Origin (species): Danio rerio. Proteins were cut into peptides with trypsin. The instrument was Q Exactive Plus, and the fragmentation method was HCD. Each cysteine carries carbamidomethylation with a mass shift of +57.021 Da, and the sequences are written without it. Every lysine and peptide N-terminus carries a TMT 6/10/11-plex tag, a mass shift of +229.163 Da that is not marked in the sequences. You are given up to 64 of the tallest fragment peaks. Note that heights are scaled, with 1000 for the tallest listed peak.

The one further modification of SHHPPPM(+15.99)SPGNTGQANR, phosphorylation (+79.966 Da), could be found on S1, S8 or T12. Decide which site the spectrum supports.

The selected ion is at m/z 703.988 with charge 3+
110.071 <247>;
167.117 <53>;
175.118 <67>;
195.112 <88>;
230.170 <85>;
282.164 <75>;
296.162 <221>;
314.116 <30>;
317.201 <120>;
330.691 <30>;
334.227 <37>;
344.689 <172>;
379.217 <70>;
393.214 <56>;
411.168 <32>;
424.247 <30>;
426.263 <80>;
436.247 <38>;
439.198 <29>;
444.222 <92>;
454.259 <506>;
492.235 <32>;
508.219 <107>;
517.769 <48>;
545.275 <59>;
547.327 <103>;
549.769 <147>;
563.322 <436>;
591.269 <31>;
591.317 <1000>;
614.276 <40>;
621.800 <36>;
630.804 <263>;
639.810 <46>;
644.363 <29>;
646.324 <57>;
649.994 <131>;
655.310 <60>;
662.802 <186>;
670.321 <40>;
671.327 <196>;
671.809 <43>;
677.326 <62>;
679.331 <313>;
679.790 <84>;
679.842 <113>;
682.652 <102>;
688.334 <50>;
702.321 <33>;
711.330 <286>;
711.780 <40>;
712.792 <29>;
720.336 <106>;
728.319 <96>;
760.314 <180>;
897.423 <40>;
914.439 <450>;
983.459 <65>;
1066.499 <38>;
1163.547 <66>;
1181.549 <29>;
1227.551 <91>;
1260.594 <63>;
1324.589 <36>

The position is S8, as in SHHPPPM(+15.99)S(+79.97)PGNTGQANR. A modification at S8 accounts for y6 at 646.324 and y9 at 914.439, whereas one at T12 does not. The modification must be on S8, not on S1, to fit b3++ at 296.162, b2 at 454.259 and b3 at 591.317.

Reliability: very high, 99%
What each peak is:
591.317  b3
454.259  b2
914.439  y9
563.322  a3
711.330  y14-H3PO4++
110.071  Imm-H
296.162  b3++
671.327  p-H3PO4+++
662.802  y13-H3PO4++
760.314  y14++
344.689  b4++
549.769  b8-H3PO4++
317.201  b1
682.652  p-CH4SO+++
728.319  y14-CH4SO++
1227.551  y12-H3PO4
195.112  internal PP
230.170  whole tag
426.263  a2
175.118  y1
983.459  y10-H3PO4
545.275  y5
646.324  y6
393.214  b5++
167.117  internal PP-CO
614.276  y12-H3PO4++
436.247  b2-H2O
1324.589  y13-H3PO4
492.235  y10-H3PO4++
439.198  internal PPPM(+15.99)